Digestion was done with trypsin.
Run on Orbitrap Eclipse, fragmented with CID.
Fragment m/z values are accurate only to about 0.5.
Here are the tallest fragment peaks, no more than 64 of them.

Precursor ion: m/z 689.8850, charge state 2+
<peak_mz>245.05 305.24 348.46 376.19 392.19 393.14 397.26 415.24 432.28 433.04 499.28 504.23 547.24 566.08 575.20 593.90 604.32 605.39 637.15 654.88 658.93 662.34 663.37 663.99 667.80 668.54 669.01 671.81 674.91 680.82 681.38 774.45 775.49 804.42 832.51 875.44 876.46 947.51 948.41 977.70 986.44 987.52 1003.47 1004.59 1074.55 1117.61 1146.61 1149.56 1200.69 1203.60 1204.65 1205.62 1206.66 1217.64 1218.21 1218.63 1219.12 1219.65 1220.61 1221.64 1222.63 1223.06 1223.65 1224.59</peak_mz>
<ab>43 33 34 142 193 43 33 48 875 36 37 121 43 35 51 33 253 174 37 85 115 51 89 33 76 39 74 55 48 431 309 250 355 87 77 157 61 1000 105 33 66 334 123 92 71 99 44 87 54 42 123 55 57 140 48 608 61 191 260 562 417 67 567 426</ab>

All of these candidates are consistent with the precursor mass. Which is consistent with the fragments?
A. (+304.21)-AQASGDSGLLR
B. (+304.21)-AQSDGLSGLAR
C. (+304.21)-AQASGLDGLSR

Option C: (+304.21)-AQASGLDGLSR.

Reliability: 0.95
Fragment annotation: 245.05: y2-NH3, 376.19: b1, 415.24: y4-NH3, 432.28: y4, 504.23: b2, 575.20: b3, 662.34: b4, 680.82: prec-H2O²⁺, 804.42: y8, 832.51: b6, 875.44: y9, 876.46: y9 isotope, 947.51: b7, 948.41: b7 isotope, 987.52: b8-NH3, 1003.47: y10, 1117.61: b9, 1204.65: b10, 1205.62: b10 isotope